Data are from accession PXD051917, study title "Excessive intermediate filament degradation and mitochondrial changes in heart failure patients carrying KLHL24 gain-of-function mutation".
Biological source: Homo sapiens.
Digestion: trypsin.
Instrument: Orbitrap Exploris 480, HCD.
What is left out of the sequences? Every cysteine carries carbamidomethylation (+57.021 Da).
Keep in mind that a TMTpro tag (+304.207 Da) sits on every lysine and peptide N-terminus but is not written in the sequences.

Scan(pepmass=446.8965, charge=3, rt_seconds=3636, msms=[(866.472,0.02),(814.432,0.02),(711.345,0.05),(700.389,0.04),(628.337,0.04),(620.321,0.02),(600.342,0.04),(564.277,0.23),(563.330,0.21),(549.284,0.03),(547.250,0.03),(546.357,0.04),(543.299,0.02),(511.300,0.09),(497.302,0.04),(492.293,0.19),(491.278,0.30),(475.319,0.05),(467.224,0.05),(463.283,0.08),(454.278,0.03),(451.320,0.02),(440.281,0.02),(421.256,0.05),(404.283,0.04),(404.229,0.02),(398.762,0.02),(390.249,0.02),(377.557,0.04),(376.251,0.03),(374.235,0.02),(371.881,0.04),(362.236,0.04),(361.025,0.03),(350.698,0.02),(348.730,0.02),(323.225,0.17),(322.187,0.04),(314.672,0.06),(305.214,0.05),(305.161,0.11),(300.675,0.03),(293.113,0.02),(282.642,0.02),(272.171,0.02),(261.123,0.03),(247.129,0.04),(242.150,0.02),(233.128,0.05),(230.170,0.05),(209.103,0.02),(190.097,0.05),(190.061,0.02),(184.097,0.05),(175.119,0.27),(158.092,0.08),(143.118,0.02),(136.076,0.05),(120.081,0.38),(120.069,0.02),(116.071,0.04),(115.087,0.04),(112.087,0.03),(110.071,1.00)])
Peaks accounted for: 175.119 y1, 272.171 y2, 549.284 b2, 620.321 b3, 158.092 y1-NH3, 110.071 imm(H), 112.087 imm(R-NH3), 120.081 imm(F), 136.076 imm(Y), 305.214 whole tag
Proposed sequence: DEAFYHPR
P(correct): 0.80